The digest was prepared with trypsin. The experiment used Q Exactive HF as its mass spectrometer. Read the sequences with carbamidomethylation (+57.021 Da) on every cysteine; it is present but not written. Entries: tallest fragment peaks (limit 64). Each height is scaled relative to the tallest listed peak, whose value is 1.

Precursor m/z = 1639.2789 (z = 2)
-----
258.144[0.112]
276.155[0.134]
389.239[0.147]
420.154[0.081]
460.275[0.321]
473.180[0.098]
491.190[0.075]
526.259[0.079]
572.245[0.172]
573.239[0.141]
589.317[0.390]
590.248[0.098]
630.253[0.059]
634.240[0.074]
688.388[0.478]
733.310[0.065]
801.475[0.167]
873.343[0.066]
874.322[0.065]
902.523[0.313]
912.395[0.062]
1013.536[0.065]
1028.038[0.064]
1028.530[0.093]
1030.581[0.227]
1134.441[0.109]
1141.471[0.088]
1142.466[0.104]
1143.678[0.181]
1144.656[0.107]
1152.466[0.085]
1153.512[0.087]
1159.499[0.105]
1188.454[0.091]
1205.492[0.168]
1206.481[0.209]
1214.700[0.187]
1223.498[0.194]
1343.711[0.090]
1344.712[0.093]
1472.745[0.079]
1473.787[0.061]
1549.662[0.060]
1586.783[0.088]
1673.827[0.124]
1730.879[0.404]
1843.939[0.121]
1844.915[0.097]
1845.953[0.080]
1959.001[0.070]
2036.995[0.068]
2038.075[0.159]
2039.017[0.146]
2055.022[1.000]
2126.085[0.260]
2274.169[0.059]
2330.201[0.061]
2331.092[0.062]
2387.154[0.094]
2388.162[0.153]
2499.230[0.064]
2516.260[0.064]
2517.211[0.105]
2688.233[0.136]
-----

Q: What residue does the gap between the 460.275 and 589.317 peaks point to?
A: The gap comes to 129.042. The residue that fits is glutamate (E), residue mass 129.043.

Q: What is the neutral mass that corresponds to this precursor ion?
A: Applying (m/z − 1.00728) × 2 yields 3276.543 Da.

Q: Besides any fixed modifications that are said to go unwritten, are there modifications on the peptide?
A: Yes, it carries oxidation on M2.

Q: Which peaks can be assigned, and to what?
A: 276.155 -> y2 | 389.239 -> y3 | 460.275 -> y4 | 589.317 -> y5 | 688.388 -> y6 | 801.475 -> y7 | 902.523 -> y8 | 1030.581 -> y9 | 1143.678 -> y10 | 1214.700 -> y11 | 1673.827 -> y15 | 1730.879 -> y16 | 1843.939 -> y17 | 2055.022 -> y19 | 1028.038 -> y19^2 | 2126.085 -> y20 | 2330.201 -> y22 | 2516.260 -> y24 | 420.154 -> b4 | 491.190 -> b5 | 1152.466 -> b12 | 1223.498 -> b13 | 258.144 -> y2-H2O | 1013.536 -> y9-NH3 | 2499.230 -> y24-NH3 | 473.180 -> b5-H2O | 526.259 -> b6-CH4SO | 572.245 -> b6-H2O | 573.239 -> b6-NH3 | 630.253 -> b7-NH3 | 873.343 -> b9-H2O | 874.322 -> b9-NH3 | 1134.441 -> b12-H2O | 1159.499 -> b13-CH4SO | 1205.492 -> b13-H2O | 1206.481 -> b13-NH3

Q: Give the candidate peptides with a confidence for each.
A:
1) GM(+15.99)NTAVGDEGGFAPNLGSNEEALQTIVEAIEK (0.99)

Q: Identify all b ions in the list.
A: b4, b5, b12 and b13.